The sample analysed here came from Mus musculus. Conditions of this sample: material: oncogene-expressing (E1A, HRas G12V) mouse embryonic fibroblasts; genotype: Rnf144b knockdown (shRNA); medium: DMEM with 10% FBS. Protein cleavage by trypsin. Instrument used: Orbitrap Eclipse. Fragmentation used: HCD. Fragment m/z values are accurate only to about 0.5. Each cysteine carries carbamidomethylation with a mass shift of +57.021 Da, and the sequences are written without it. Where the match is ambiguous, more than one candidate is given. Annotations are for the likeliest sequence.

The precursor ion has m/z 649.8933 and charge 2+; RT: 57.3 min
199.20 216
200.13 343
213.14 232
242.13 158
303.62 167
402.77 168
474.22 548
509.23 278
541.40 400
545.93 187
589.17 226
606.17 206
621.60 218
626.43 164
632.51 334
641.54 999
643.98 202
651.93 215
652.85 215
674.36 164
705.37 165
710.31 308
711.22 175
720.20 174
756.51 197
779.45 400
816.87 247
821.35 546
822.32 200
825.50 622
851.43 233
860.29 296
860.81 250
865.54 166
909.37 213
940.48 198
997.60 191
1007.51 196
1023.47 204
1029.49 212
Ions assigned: 825.50 (b(7)), 474.22 (y(4)), 710.31 (b(6)), 589.17 (y(5)), 1029.49 (y(9)), 1007.51 (b(9)-H2O), 711.22 (b(6) isotope), 242.13 (a(2))
Top hit: RIVLIDDSIVR 90%
PTMs: none
Theoretical neutral mass: 1297.7718 Da
Error: +0.2 ppm
Explained intensity: 23%
Bonds covered: 3 of 10
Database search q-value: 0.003
Source protein: Amidophosphoribosyltransferase (Ppat, Q8CIH9)
Measured neutral mass: 1297.772 Da
Order not shown by the fragments: R1-I2, V3-D6, S8-R11